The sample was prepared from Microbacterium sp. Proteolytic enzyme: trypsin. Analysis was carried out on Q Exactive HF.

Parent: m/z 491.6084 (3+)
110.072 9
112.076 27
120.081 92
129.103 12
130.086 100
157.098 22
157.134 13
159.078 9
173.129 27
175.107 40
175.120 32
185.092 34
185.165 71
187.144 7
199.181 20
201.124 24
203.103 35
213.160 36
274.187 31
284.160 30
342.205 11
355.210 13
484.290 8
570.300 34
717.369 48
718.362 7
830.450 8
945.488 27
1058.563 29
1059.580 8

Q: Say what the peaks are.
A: y3 at 355.210 | y5 at 570.300 | y6 at 717.369 | y7 at 830.450 | y8 at 945.488 | y9 at 1058.563 | b2 at 203.103 | y1-H2O at 129.103 | y1-NH3 at 130.086 | y2-NH3 at 201.124 | b2-H2O at 185.092 | b3-H2O at 284.160 | a2 at 175.107 | internal VI-CO at 185.165 | internal VI at 213.160 | internal ILD at 342.205 | immonium H at 110.072 | immonium F at 120.081

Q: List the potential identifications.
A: TTVILDIFSQHAK (99%)

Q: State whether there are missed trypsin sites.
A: The peptide contains none.

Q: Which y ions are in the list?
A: y3, y5, y6, y7, y8 and y9.

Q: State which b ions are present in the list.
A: b2.

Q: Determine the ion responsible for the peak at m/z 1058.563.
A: Peak m/z 1058.563 -> y9: the last 9 residues (LDIFSQHAK), charge 1+.